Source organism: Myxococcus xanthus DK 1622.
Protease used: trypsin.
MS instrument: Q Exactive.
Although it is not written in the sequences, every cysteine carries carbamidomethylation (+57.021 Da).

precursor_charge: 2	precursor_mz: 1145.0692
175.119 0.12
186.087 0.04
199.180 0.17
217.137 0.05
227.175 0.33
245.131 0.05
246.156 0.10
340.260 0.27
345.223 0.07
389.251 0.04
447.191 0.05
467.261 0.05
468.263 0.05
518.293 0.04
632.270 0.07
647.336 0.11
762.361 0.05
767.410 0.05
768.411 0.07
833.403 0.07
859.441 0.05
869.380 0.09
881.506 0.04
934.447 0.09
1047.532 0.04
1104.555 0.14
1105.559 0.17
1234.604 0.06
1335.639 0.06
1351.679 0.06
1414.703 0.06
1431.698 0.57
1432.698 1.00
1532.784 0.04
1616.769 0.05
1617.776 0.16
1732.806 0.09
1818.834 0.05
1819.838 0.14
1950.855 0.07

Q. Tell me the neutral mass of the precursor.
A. Applying (m/z − 1.00728) × 2 yields 2288.124 Da.

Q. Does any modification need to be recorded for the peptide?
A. No modification to report.

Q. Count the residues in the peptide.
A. It has 21 residues.

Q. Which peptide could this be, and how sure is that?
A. LILMSDGQPTEGLTADEELTR (near certain, 99%)

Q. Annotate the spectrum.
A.
175.119: y1
186.087: internal-GQ
199.180: a2
217.137: internal-LM-CO
227.175: b2
245.131: internal-LM
340.260: b3
389.251: y3
447.191: internal-LMSD
518.293: y4
647.336: y5
762.361: y6
833.403: y7
934.447: y8
1047.532: y9
1104.555: y10
1105.559: y10 iso1
1431.698: y13
1616.769: y15
1818.834: y17

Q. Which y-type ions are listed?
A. y1, y3, y4, y5, y6, y7, y8, y9, y10, y13, y15 and y17.

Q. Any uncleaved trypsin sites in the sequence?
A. Missed cleavages: none.

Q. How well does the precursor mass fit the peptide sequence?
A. Since the calculated m/z is 1145.0676, the error works out to +1.4 ppm.